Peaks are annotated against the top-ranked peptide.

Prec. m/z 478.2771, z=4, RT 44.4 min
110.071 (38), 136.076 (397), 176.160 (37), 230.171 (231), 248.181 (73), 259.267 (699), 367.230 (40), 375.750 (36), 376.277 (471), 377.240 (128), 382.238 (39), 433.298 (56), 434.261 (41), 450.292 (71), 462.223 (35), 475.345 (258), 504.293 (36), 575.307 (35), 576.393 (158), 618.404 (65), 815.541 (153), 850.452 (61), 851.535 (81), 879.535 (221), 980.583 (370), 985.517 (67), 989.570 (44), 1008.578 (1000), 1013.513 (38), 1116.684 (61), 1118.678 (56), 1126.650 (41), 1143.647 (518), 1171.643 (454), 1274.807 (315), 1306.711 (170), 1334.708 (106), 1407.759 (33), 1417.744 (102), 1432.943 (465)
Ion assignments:
y1	376.277
y2	475.345
y3	576.393
b2++	375.750
b3	879.535
b4	1008.578
b5	1171.643
b6	1334.708
b7-H2O	1417.744
a3	851.535
a4	980.583
a5	1143.647
a6	1306.711
immonium Y	136.076
cleaved tag	230.171
Possible identities:
1) (+229.16)-YK(+229.16)EEYYTVK(+229.16)	0.99
Theoretical neutral mass: 1909.0806 Da
Mass error: -0.7 ppm
Share of listed intensity explained: 63%
Bond coverage: 7 of 8
Protein match: Spore coat protein C (cotC, P07790)
Neutral mass: 1909.079 Da
Order not fixed by the main ion series: Y1-K2

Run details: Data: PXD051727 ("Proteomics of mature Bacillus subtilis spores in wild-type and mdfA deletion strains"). Species: Bacillus subtilis PY79. Recorded for this sample: strain: PY79; material: mature spores; extract: high pH reversed-phase peptide fraction; fraction: 5. The peptides come from proteins digested with trypsin. Spectrometer: Orbitrap Fusion.